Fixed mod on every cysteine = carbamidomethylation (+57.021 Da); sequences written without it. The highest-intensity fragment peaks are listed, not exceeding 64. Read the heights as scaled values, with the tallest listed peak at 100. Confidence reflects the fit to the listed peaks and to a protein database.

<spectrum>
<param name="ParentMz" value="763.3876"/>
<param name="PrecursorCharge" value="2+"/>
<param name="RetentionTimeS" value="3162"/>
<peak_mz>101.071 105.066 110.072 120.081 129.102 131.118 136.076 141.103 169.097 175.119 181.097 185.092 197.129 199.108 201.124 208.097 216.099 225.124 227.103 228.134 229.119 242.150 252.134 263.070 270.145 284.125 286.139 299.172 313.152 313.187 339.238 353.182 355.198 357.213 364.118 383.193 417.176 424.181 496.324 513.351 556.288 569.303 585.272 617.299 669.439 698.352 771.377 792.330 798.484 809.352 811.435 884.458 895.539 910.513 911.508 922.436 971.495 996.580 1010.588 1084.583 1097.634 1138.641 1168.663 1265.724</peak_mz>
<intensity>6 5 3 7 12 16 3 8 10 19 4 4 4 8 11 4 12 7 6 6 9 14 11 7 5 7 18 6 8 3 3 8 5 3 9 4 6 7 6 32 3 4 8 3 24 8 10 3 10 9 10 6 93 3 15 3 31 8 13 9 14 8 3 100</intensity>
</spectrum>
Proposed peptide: EPSQISINTYAFR, near certain
Modified residues: none
Chemical formula: C68H104N18O22
Precursor error: +2.2 ppm
Matched intensity: 19%
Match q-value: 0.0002
Order not shown by the fragments: E1-P2, S3-Q4, N8-T9, Y10-F12
Peak identities:
- 175.119: y1
- 556.288: y4
- 771.377: y6
- 884.458: y7
- 971.495: y8
- 1084.583: y9
- 227.103: b2
- 424.181: b4-H2O
- 199.108: a2
- 286.139: a3
- 101.071: immonium Q
- 120.081: immonium F
- 136.076: immonium Y
Probably mixed in: LQGFTDM(+15.99)IVPATTPEGVPIKR (3+, m/z 762.75): b2 242.150, b3 299.172, y4 513.351, y6 669.439, y7 798.484, b7 809.352, y8 895.539, b8 922.436, y9 996.580, y10 1097.634, y11 1168.663, y12 1265.724

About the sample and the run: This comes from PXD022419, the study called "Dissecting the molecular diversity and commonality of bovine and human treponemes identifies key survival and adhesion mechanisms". The sample: material: cell pellet. enzyme=trypsin. Spectra were acquired on Q Exactive.